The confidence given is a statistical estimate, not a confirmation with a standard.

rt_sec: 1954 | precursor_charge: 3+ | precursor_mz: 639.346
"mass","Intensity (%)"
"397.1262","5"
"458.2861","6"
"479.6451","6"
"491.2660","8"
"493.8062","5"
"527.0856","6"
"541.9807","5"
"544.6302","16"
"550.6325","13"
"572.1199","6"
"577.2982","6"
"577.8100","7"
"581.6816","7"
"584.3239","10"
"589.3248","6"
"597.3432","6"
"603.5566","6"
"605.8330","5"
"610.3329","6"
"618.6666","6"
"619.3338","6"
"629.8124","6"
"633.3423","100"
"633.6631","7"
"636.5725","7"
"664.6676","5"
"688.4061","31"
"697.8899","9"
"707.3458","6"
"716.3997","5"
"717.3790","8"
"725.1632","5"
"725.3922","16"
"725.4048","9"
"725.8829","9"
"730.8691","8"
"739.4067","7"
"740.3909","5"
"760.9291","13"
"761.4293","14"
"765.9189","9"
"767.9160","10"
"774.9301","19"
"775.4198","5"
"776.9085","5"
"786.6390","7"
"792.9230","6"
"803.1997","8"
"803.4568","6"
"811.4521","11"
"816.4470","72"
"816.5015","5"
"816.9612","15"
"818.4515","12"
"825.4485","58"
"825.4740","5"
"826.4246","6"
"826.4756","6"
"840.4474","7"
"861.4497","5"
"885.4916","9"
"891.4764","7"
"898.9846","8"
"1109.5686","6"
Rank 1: AIEKVFKVYNEAGVTFT
Estimated confidence: strong
Formula: C90H138N20O26; Calculated mass: 1915.0091 Da; Intensity explained: 47%; Source protein: Glutamate dehydrogenase 1, mitochondrial (Glud1, P26443); Neutral mass: 1915.016 Da
Fragment assignments: b8++ at 458.2861, y6-H2O+ at 577.2982, prec-H2O+++ at 633.3423, prec-NH3+++ at 633.6631, b6+ at 688.4061, b13++ at 725.3922, b14-H2O++ at 765.9189, b14++ at 774.9301, y14-H2O++ at 792.9230, b15-H2O++ at 816.4470, b7+ at 816.5015, b15++ at 825.4485, b16++ at 898.9846

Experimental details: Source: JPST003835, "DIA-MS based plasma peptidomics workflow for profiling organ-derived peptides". Taxon: Mus musculus. Recorded for this sample: material: liver; extract: endogenous peptide extract. No protease step here; the peptides were measured undigested. The data come from timsTOF HT.